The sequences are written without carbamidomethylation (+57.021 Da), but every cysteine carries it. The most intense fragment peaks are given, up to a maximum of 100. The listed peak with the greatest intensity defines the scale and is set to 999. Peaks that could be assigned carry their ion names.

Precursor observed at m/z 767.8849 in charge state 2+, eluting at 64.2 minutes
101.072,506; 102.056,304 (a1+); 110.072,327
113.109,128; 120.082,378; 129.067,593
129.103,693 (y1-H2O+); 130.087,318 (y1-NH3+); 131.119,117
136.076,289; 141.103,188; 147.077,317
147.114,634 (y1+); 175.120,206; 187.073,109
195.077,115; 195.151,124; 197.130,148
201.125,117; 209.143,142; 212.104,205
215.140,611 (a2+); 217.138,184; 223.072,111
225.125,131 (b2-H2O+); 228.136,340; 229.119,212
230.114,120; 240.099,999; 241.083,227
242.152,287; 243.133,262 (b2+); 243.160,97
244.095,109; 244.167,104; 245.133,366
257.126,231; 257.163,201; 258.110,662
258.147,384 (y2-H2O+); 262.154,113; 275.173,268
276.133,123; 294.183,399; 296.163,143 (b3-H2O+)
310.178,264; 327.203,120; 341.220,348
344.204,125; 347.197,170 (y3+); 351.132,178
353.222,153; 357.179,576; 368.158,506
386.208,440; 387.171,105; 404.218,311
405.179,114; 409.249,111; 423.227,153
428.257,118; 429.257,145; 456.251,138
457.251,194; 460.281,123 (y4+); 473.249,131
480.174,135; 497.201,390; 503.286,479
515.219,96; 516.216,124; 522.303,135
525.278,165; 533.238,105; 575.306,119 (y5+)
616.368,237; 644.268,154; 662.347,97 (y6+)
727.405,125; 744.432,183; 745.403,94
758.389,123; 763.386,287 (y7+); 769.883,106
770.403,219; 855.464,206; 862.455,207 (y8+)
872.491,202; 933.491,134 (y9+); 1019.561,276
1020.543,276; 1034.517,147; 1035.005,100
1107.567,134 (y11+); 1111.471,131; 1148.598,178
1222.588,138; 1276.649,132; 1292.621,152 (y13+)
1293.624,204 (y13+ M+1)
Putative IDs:
1. ELANSSAVTSDIAEK (99%)
PTMs: none; Chemical formula: C63H107N17O27; Theoretical neutral mass: 1533.7522 Da; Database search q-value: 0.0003; Protein's organism: Candida albicans
Likely also present: EQQEFQQIVEQK, 2+, precursor 767.38. Ions: b2+ 258.110, y2+ 275.173, y3+ 404.218, y4+ 503.286, y5+ 616.368, y6+ 744.432, y7+ 872.491, y8+ 1019.561, y9+ 1148.598

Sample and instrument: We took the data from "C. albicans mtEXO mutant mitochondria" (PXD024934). The sample is from Candida albicans. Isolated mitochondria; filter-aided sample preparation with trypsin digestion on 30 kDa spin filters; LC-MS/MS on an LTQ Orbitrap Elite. Experimental condition: material: isolated mitochondria; extract: FASP trypsin digest. The digest was prepared with trypsin. Fragmentation: HCD; instrument: LTQ Orbitrap Elite.